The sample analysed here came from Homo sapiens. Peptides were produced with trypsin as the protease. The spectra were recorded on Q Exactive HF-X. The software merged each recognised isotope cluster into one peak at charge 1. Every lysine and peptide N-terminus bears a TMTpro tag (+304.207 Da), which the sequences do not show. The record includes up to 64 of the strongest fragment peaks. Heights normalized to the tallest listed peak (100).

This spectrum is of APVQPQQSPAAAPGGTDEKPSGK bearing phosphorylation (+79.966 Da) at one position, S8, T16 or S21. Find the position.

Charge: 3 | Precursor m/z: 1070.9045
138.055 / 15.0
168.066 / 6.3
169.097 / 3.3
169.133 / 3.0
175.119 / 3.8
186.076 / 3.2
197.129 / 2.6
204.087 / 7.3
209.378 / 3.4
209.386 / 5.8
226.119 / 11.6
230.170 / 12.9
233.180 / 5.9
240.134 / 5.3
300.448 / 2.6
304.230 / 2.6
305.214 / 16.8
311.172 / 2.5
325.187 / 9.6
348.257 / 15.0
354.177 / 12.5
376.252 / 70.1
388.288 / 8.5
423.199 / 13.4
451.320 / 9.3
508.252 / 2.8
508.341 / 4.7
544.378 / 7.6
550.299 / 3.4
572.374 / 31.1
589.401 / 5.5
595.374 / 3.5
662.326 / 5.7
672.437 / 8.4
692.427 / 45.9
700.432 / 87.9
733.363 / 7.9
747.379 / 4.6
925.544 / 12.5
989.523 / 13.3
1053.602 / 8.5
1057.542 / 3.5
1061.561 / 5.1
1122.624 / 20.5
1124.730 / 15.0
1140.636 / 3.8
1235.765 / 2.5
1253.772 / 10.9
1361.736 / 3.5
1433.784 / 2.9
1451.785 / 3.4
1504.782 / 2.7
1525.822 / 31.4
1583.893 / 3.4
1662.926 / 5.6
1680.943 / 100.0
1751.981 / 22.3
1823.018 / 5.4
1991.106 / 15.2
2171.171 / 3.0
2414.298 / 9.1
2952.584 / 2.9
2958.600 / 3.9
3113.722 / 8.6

The location is S8: APVQPQQS[Phospho]PAAAPGGTDEKPSGK. Compatible with y11 at 1680.943, y12 at 1751.981 and y15 at 1991.106: S8. Not compatible: T16. Ion(s) y4 at 692.427, y11 at 1680.943 and y12 at 1751.981: match for S8, no match for S21.

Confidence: 99%
Fragment assignments: y1 (451.320), y2 (508.341), y3 (595.374), y4 (692.427), y5 (1124.730), y6 (1253.772), y10 (1583.893), y11 (1680.943), y12 (1751.981), y13 (1823.018), y15 (1991.106), b1 (376.252), b3 (572.374), b4 (700.432), b6 (925.544), b7 (1053.602), y6-H2O (1235.765), y11-H2O (1662.926), b8-H3PO4 (1122.624), a1 (348.257), a3 (544.378), a4 (672.437), int. PA (169.097), int. PV-CO (169.133), int. PV (197.129), int. QP (226.119), int. PAA (240.134), int. PAAA (311.172), int. PVQ (325.187), int. QPQ (354.177), int. PVQPQ (550.299), tag ion (305.214)